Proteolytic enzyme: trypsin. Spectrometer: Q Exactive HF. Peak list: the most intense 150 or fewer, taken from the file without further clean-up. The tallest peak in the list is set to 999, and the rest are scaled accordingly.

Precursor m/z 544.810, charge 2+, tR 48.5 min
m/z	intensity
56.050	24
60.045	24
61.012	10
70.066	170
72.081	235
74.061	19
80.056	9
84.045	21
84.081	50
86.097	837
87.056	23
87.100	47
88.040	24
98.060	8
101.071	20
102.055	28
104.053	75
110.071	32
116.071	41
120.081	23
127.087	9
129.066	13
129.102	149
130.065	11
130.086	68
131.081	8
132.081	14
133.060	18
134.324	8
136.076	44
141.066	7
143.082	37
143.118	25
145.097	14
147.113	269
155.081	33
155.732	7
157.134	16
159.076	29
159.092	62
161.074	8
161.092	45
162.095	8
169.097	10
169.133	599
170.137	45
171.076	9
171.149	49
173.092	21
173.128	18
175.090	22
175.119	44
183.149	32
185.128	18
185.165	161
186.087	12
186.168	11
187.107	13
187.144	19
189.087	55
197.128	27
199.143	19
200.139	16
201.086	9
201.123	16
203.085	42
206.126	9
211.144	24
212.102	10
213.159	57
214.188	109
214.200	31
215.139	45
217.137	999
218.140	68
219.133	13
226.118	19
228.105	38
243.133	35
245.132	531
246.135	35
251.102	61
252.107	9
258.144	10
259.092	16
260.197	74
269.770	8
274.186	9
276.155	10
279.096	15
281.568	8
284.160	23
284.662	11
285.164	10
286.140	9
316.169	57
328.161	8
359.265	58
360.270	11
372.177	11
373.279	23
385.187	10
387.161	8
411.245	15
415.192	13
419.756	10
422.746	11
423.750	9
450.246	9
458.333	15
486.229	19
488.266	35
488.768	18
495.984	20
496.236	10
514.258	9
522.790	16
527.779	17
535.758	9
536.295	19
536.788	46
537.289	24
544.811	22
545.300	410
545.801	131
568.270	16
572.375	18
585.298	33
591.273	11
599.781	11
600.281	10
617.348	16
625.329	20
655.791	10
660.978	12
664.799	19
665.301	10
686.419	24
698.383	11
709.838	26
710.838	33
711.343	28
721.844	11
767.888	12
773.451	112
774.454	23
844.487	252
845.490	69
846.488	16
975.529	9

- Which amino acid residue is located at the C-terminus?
  It is lysine (K).

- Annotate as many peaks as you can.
  y1 147.113; y2 260.197; y3 359.265; y4 458.333; y5 572.375; y6 686.419; y7 773.451; y8 844.487; y8²⁺ 422.746; y9 975.529; y9²⁺ 488.266; b2 245.132; b3 316.169; y1-H2O 129.102; y1-NH3 130.086; b4-H2O 385.187; a2 217.137; prec-NH3²⁺ 536.295; prec²⁺ 544.811; internal AS-CO 131.081; internal AS-H2O 141.066; internal AS 159.076; internal VV-CO 171.149; internal MA-CO 175.090; internal VI-CO 185.165; internal VV 199.143; internal MA 203.085; internal VI 213.159; internal NNV 328.161; internal ASNN 387.161; internal SNNV 415.192; immonium S 60.045; immonium V 72.081; immonium K-NH3 84.081; immonium L/I 86.097; immonium N 87.056; immonium M 104.053; immonium L/I M+1 87.100; internal VI-CO M+1 186.168; a2 M+1 218.140; b2 M+1 246.135; y3 M+1 360.270; y9²⁺ M+1 488.768; y7 M+1 774.454; y8 M+1 845.490; y8 M+2 846.488

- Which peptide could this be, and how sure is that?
  LMASNNVVIK, 0.99